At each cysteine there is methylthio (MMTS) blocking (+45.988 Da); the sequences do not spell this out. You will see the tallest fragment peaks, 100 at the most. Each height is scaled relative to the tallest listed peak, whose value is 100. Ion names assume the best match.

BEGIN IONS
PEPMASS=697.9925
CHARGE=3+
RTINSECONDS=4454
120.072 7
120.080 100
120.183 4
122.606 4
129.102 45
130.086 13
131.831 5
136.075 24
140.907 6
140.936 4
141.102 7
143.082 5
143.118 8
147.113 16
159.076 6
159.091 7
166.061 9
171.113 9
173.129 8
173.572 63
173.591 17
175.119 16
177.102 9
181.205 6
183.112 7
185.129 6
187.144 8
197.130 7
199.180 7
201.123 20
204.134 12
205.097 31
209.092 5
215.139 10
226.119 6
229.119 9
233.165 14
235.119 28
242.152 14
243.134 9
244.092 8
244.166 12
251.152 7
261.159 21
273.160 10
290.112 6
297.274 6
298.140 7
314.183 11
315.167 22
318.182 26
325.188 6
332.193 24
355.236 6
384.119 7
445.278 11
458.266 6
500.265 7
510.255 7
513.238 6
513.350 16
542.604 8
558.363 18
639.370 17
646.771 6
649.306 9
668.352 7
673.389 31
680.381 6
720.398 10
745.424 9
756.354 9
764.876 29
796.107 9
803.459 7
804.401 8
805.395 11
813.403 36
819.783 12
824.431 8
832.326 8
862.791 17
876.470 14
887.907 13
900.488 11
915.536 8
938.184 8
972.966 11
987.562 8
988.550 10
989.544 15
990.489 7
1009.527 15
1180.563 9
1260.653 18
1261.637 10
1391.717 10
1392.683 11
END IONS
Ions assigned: y1 (147.113), y2 (204.134), y3 (332.193), y4 (445.278), y5 (558.363), y6 (673.389), y8 (915.536), y8++ (458.266), y11 (1260.653), y13++ (764.876), y14++ (813.403), y15++ (887.907), y17++ (972.966), b2 (205.097), b3 (318.182), b7 (832.326), y1-H2O (129.102), y1-NH3 (130.086), y3-H2O (314.183), y3-NH3 (315.167), y13-NH3++ (756.354), y14-H2O++ (804.401), a2 (177.102), int(LIQ) (355.236), int(CPH) (384.119), imm. F (120.080)
Proposed sequence: FGLCPHMTEDNKDLIQGK [99%]
Elemental formula: C89H142N24O28S3
Calculated monoisotopic mass: 2090.9588 Da
Precursor error: -1.5 ppm
Backbone bonds with an ion: 13 of 17
Protein: Protein disulfide-isomerase A3 (Pdia3, P27773)
Protein positions: 241-258
Species: Mus musculus
Precursor neutral mass: 2090.956 Da
Peptide ends: one end was not made by the enzyme

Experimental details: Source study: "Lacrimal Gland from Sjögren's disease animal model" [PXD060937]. Sample: Mus musculus. Experimental condition: material: lacrimal gland; strain: BALB/c; health: healthy control; time: 38 weeks of age; extract: urea lysate, S-Trap tryptic digest. Digest: trypsin. Note that the data were acquired on Orbitrap Fusion ETD with HCD fragmentation.